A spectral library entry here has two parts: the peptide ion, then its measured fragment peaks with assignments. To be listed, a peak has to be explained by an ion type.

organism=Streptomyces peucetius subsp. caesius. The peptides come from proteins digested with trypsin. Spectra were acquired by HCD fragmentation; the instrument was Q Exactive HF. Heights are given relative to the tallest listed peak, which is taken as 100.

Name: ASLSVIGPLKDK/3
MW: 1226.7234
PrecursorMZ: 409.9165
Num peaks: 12
86.097 100 L/I immonium
129.102 54 y1-H2O
130.086 10 y1-NH3
131.082 11 a2
147.113 9 y1
159.077 9 b2
187.108 10 y3-NH3^2
268.167 7 internal IGP
390.237 8 y3
600.370 8 y5
657.393 28 y6
770.477 11 y7
Reliability: confident